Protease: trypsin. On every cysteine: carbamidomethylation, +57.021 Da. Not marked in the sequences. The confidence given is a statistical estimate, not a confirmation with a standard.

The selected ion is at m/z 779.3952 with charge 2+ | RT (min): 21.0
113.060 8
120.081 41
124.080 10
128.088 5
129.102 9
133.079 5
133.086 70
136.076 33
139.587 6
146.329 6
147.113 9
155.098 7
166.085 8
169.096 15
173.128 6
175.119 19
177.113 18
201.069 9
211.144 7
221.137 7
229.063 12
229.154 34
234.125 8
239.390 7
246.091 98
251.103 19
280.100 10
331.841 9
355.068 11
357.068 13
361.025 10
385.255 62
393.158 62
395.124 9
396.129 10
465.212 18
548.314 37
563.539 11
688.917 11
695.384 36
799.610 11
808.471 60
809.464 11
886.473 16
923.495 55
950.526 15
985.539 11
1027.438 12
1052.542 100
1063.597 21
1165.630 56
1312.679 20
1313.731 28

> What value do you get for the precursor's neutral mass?
The m/z less the proton mass (1.00728), all multiplied by 2, is 1556.776 Da.

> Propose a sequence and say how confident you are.
MNFLEDLFYPLR
ID confidence: 0.99
Not ruled out: none in contention

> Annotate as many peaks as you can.
120.081 immonium F, 136.076 immonium Y, 175.119 y_1, 211.144 int(PL), 229.063 b_2-NH3, 246.091 b_2, 385.255 y_3, 393.158 b_3, 548.314 y_4, 695.384 y_5, 808.471 y_6, 923.495 y_7, 1052.542 y_8, 1165.630 y_9, 1312.679 y_10

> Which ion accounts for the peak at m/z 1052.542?
The signal at m/z 1052.542 corresponds to y_8, namely the last 8 residues (EDLFYPLR), charge 1+.

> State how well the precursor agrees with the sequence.
The error is +3.9 ppm relative to the theoretical m/z of 779.3921.